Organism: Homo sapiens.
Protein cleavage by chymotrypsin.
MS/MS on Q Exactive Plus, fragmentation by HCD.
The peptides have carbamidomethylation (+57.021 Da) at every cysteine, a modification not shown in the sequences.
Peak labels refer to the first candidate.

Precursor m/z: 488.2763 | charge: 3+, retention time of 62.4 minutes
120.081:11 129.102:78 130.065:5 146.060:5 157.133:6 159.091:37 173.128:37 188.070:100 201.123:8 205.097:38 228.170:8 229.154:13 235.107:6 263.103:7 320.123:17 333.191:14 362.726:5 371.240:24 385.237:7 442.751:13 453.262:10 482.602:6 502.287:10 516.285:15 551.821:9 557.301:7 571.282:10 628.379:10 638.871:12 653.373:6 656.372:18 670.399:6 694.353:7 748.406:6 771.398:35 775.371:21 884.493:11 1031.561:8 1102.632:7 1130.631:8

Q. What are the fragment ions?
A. 205.097 -> y1+ +W; 333.191 -> y2+ +K; 694.353 -> y5+ +DFV; 670.399 -> b6+; 385.237 -> b7++ +V; 884.493 -> b8+ +D; 442.751 -> b8++; 1031.561 -> b9+ +F; 516.285 -> b9++; 1130.631 -> b10+ +V; 653.373 -> b6-NH3+; 557.301 -> b10-NH3++; 157.133 -> a2+; 1102.632 -> a10+; 482.602 -> precursor-NH3+++; 120.081 -> imm. F; 159.091 -> imm. W

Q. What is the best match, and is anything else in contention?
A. ALRKSNVDFVKW
Conf.: 99%

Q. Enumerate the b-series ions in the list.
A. b6, b7, b8, b9 and b10.

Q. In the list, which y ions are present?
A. y1, y2 and y5.

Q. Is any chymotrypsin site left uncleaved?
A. Missed after L2 and F9; count 2.

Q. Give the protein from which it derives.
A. Heat shock 70 kDa protein 12A (HSPA12A, O43301), residues 424 to 435.